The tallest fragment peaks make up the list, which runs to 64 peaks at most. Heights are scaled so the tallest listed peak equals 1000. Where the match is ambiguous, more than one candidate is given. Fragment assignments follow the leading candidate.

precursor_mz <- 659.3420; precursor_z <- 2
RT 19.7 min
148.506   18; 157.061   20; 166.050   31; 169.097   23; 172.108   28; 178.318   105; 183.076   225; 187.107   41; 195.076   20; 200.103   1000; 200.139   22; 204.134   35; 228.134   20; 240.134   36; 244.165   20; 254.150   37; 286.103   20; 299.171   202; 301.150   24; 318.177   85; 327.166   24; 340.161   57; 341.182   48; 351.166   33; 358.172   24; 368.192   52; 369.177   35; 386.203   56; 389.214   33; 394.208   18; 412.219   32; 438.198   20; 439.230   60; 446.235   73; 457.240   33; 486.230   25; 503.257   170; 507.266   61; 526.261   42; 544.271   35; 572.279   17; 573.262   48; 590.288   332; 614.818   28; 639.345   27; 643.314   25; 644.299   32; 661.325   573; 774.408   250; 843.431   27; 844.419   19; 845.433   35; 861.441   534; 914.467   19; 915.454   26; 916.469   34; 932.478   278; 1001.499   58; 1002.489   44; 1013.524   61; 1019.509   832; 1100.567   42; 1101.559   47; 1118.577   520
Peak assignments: 204.13 (y2); 318.18 (y3); 389.21 (y4); 446.24 (y5); 503.26 (y6); 590.29 (y7); 661.33 (y8); 774.41 (y9); 861.44 (y10); 932.48 (y11); 1019.51 (y12); 1118.58 (y13); 200.10 (b2); 299.17 (b3); 386.20 (b4); 457.24 (b5); 544.27 (b6); 187.11 (y2-17); 301.15 (y3-17); 486.23 (y6-17); 572.28 (y7-18); 573.26 (y7-17); 643.31 (y8-18); 644.30 (y8-17); 843.43 (y10-18); 844.42 (y10-17); 914.47 (y11-18); 915.45 (y11-17); 1001.50 (y12-18); 1002.49 (y12-17); 1100.57 (y13-18); 1101.56 (y13-17); 614.82 (y14-18^2); 183.08 (b2-17); 368.19 (b4-18); 369.18 (b4-17); 439.23 (b5-18); 526.26 (b6-18); 639.35 (b7-18); 172.11 (a2); 200.14 (int(QV-28)); 228.13 (int(QV))
Best hit: AQVSASIASGGANGK
Probability correct: 0.99
Modifications: none
Elemental formula: C53H92N18O21
Mass error: +0.8 ppm
Intensity explained: 89%

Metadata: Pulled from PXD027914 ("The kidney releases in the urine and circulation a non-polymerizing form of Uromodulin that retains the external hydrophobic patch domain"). The protein sample was treated with trypsin for digestion. Acquired with HCD fragmentation.